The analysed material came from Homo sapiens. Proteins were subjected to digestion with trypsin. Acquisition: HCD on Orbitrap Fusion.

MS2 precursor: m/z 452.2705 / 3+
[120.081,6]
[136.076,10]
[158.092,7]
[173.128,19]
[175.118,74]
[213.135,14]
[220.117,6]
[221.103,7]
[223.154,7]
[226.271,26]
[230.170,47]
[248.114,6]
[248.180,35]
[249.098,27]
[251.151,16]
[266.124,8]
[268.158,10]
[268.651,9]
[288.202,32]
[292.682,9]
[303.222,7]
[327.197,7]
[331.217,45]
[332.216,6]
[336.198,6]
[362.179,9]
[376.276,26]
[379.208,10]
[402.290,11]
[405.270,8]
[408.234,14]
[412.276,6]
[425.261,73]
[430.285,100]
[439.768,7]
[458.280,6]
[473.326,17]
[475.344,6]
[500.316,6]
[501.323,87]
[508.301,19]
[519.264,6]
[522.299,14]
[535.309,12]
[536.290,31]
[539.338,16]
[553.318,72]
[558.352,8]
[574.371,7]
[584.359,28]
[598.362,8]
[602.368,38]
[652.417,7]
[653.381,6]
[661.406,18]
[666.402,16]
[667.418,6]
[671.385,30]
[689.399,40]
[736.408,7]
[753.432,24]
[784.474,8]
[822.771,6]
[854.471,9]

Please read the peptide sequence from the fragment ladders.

A precursor at m/z 452.2705 with charge 3+ means a neutral mass of 1353.790 Da.

y series (read from the C-terminus; start 19.018, water plus a proton):
y1 175.118: +156.100 = R
y2 288.202: +113.084 = L/I
y3 425.261: +137.059 = H
y4 553.318: +128.057 = Q
y5 666.402: +113.084 = L/I
y6 753.432: +87.030 = S
Gap between the last y ion and the whole peptide (MH+): 601.36 = a gap that this step does not resolve

b ions: N-terminus first, starting mass one proton (1.007):
b1 331.217: +330.210 = T with the terminal +229.16
b2 430.285: +99.068 = V
b3 501.323: +71.038 = A
b4 602.368: +101.045 = T
b5 689.399: +87.031 = S

This spectrum was matched to [TMT6plex]-TVATSLQHLR, which has a computed mass of 1353.793 Da. Caveat: nothing in these steps tells L from I.

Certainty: 99%
Peak annotations: 430.285 = b2, 501.323 = b3, 175.118 = y1, 425.261 = y3, 553.318 = y4, 230.170 = whole tag, 331.217 = b1, 689.399 = b5, 602.368 = b4, 288.202 = y2, 536.290 = y4-NH3, 671.385 = b5-H2O, 584.359 = b4-H2O, 753.432 = y6, 661.406 = a5, 473.326 = a3, 666.402 = y5, 251.151 = HL internal, 213.135 = y3 2+, 408.234 = y3-NH3, 535.309 = y4-H2O, 402.290 = a2, 379.208 = LQH internal, 268.651 = y4-NH3 2+, 266.124 = QH internal, 784.474 = b6-H2O, 303.222 = a1, 736.408 = y6-NH3, 223.154 = HL-CO internal, 574.371 = a4, 158.092 = y1-NH3, 412.276 = b2-H2O